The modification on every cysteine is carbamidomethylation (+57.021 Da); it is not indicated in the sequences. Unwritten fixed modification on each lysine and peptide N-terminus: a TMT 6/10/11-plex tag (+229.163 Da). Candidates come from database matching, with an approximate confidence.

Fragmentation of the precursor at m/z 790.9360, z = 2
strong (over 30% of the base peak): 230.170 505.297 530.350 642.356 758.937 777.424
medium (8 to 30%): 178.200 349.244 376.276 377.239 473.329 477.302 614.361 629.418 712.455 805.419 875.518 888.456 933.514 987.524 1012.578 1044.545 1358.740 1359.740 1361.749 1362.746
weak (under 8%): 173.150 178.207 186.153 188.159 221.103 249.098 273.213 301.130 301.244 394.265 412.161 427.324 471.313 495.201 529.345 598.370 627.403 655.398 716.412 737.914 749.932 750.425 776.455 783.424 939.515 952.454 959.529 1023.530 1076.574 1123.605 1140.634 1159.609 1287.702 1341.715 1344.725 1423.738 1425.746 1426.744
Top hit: FQHYM(ox)VGPK
Confidence: very strong
Modifications: oxidation on M5 | Theoretical neutral mass: 1579.8587 Da | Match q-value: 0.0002 | Order not fixed by the main ion series: none
Ion assignments:
y1: 376.276
y2: 473.329
y3: 530.350
y4: 629.418
y5: 776.455
y6: 939.515
y7: 1076.574
b1: 377.239
b2: 505.297
b3: 642.356
b4: 805.419
b5: 952.454
y5-64: 712.455
y6-64: 875.518
y7-64: 1012.578
y8-64: 1140.634
b5-64: 888.456
b6-64: 987.524
b7-64: 1044.545
a1: 349.244
a2: 477.302
a3: 614.361
a4: 777.424
prec-64(2+): 758.937
whole tag: 230.170

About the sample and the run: The biological source of the sample is Mus musculus. Sample conditions: run type: fraction series; material: liver; genotype: Hlcs floxed; time: 24 h fasted; tmt mix: eGFP-injected control and iCre-injected Hlcs liver knockout; fraction: 11. Digested with trypsin. Instrument = Orbitrap Fusion Lumos; fragmentation = HCD.